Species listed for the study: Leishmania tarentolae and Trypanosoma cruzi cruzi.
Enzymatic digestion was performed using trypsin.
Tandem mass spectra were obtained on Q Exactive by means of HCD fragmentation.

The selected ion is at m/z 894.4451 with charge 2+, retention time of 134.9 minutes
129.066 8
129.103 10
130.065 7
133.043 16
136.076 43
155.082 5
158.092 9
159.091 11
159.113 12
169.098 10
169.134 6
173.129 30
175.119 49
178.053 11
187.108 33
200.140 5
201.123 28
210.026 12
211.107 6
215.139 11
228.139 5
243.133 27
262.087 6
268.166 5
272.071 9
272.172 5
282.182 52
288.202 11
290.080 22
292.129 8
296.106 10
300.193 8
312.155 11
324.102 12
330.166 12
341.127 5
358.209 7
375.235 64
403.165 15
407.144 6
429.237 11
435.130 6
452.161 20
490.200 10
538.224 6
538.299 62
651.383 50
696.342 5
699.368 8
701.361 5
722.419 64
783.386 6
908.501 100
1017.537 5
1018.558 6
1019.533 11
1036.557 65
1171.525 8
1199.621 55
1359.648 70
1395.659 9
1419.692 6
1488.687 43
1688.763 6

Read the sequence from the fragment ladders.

From precursor m/z 894.4451 and charge 2+, the neutral mass comes to 1786.876 Da.

From the C-terminus, the y series, with water plus one proton (19.018) as its origin:
y1 175.119: +156.101 = R
y2 288.202: +113.083 = L/I
y3 375.235: +87.033 = S
y4 538.299: +163.064 = Y
y5 651.383: +113.084 = L/I
y6 722.419: +71.036 = A
y7 908.501: +186.082 = W
y8 1036.557: +128.056 = Q
y9 1199.621: +163.064 = Y
y10 1359.648: +160.027 = C(+57.02)
y11 1488.687: +129.039 = E
Remaining mass between the last y ion and MH+: 299.20 = residues not identified by this step

b ladder as read from the N-terminus, with a proton (1.007) as the base:
b2 187.108: +186.101 = a gap, perhaps S + V
b3 300.193: +113.085 = L/I
b4 429.237: +129.044 = E

These steps get as far as {186.101}LEC(cam)YQWALYSLR, leaving the gaps open. Read L as L or I.

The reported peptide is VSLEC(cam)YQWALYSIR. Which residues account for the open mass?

VS accounts for the 186.101 gap (calc. 186.100).
Whole peptide: calculated 1786.871 Da, measured 1786.876.

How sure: secure
Fragment annotation: 133.043 is imm C(cam), 136.076 is imm Y, 158.092 is y1-NH3, 159.091 is imm W, 159.113 is a2, 169.098 is b2-H2O, 173.129 is int. SL-CO, 175.119 is y1, 187.108 is b2, 201.123 is int. SL, 215.139 is int. LE-CO, 243.133 is int. LE, 262.087 is int. EC(cam)-CO, 272.071 is int. EC(cam)-H2O, 282.182 is b3-H2O, 288.202 is y2, 290.080 is int. EC(cam), 292.129 is int. YQ, 296.106 is int. C(cam)Y-CO, 300.193 is b3, 312.155 is int. SLE-H2O, 324.102 is int. C(cam)Y, 330.166 is int. SLE, 358.209 is y3-NH3, 375.235 is y3, 403.165 is int. LEC(cam), 429.237 is b4, 452.161 is int. C(cam)YQ, 490.200 is int. SLEC(cam), 538.299 is y4, 651.383 is y5, 722.419 is y6, 908.501 is y7, 1019.533 is y8-NH3, 1036.557 is y8, 1199.621 is y9, 1359.648 is y10, 1488.687 is y11